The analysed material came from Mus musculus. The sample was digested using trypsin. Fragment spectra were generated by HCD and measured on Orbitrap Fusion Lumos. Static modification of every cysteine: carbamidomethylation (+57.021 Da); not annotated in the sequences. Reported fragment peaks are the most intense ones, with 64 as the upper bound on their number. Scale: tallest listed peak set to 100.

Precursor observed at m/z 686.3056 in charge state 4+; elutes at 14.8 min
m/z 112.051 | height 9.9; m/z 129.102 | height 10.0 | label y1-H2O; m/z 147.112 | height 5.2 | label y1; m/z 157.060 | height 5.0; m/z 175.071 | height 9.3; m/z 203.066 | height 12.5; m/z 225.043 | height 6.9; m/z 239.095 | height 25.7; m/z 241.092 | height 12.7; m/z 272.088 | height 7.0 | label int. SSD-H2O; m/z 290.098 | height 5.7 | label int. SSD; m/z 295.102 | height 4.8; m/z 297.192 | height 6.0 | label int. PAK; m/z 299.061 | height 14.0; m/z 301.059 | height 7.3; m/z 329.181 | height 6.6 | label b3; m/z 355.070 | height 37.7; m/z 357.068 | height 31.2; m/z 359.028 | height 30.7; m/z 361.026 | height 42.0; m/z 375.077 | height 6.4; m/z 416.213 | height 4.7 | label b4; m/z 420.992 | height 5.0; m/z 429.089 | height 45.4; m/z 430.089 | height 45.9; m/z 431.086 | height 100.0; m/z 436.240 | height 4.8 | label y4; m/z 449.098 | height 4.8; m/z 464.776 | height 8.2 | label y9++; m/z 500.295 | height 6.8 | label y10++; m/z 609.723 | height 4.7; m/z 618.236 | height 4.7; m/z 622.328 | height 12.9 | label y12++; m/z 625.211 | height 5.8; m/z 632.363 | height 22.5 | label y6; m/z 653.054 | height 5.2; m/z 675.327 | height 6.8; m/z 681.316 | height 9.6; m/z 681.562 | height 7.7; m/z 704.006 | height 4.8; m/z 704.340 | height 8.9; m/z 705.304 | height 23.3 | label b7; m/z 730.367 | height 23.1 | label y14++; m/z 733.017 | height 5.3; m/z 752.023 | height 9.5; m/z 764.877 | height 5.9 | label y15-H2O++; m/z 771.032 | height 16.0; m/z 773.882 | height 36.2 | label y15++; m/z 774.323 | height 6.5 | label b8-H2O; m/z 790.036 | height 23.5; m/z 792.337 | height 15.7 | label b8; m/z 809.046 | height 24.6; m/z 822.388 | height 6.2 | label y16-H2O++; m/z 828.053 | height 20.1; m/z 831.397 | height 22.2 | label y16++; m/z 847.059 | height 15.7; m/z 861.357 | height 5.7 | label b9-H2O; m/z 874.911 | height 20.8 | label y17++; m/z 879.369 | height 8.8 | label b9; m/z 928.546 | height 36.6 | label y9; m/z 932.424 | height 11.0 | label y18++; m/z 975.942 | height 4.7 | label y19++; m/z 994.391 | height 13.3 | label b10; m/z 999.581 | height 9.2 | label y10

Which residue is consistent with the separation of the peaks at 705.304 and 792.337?
Gap: 87.033 | Match: serine (S) | Residue mass: 87.032

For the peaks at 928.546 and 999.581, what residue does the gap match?
gap=71.035; residue=alanine (A); residue mass=71.037

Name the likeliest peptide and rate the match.
  KAESSSDSSDSDSSEDEAPAKPVSTTK, probability 99%

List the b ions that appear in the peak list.
b3, b4, b7, b8, b9 and b10.

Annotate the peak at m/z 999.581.
The identity of the m/z 999.581 peak is y10: the last 10 residues (APAKPVSTTK), charge 1+.

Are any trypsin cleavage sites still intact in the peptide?
Yes, 1: after K1.

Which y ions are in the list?
y1, y4, y6, y9, y10, y12, y14, y15, y16, y17, y18 and y19.